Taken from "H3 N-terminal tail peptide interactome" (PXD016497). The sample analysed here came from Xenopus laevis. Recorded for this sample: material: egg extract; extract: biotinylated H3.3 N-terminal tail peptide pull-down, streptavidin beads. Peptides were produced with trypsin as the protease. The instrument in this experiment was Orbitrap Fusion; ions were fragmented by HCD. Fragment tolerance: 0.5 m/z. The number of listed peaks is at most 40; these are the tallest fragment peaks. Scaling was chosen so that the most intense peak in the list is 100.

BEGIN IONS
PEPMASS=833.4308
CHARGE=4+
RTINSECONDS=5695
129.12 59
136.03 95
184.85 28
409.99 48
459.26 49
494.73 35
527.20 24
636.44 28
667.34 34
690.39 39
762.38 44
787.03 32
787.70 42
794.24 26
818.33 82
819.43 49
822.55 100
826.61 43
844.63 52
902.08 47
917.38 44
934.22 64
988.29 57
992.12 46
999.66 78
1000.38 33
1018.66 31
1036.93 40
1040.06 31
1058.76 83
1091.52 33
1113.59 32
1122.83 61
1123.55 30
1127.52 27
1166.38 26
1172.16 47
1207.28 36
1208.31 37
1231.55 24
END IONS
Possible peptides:
  RLEAGYQVAVETEQIGQNILENLSQDREK [0.90]
Chemical formula: C141H232N42O51; Theoretical neutral mass: 3329.6852 Da; Mass error: +2.7 ppm
Peak annotations: y6 = 762.38 | y10 = 1231.55 | y13++ +QNI = 794.24 | y14++ +G = 822.55 | y19++ = 1122.83 | y20++ +V = 1172.16 | b5 = 527.20 | b6 +Y = 690.39 | b7 +Q = 818.33 | b8 +V = 917.38 | b8++ = 459.26 | b9 +A = 988.29 | b9++ = 494.73 | b14++ = 787.70 | b15++ +I = 844.63 | a1 or y1-H2O = 129.12 | imm(Y) = 136.03 | b7 iso1 = 819.43